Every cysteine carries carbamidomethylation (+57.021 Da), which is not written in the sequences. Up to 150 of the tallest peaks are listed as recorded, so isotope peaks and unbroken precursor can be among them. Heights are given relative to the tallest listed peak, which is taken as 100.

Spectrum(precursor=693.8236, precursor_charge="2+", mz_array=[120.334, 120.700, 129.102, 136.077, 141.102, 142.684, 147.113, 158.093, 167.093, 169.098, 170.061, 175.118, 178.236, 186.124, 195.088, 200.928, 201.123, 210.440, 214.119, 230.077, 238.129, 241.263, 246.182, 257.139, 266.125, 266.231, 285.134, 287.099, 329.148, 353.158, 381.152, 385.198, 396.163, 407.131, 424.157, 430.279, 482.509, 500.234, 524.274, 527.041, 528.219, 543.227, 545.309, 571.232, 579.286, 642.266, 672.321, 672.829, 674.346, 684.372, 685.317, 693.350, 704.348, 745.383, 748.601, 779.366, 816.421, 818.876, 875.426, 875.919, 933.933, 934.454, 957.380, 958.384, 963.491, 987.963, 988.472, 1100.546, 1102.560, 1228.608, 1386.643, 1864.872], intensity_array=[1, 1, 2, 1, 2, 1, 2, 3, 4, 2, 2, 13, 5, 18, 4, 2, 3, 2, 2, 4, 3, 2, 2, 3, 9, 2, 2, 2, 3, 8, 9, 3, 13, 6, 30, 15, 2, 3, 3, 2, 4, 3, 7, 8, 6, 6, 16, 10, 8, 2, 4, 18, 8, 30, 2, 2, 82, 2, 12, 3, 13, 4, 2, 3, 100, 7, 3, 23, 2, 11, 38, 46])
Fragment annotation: y1 +R (175.12); y4 +IAA (430.28); y5 +D (545.31); y6 +E (674.35); y7 +A (745.38); y8 +A (816.42); y9 +F (963.49); y10 +H (1100.55); y11^2+ +G (579.29); y12 +A (1228.61); b2 +(+43.01)-DA (230.08); b3 +G (287.10); b4 +H (424.16); b5 +F (571.23); b6 +A (642.27); b9 +AED (957.38); y1-17 (158.09); a4 (396.16); a5 (543.23); parent-17^2+ (685.32); parent (1386.64); GH-28 internal (167.09); GH internal (195.09); HF-28 internal (257.14); AGH internal (266.13); HF internal (285.13); b9 13C (958.38)
Proposed peptide: (+43.01)-DAGHFAAEDIAAR
Reliability: 85%
Other contenders: something unlisted, 15%
Formula: C58H87N19O21; Precursor error: +0.2 ppm; Cleavages seen: 10 of 12; Protein match: Spectrin alpha chain isoform X1 (LOC113494614, A0A7E5VKL6); Protein's organism: Trichoplusia ni; Neutral mass: 1385.633 Da; Residues the ladder does not order: I10-A12

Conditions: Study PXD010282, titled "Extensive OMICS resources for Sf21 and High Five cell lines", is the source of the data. The study's record names Spodoptera frugiperda and Trichoplusia ni. Sample details: strain: High Five; material: cells; extract: tryptic peptides, high pH reversed-phase prefractionated; method: MaxQuant Andromeda peak list, HCD FTMS. Digestion of the proteins employed trypsin. Multiply charged fragments may be listed at their singly charged m/z, since the data were charge-deconvoluted.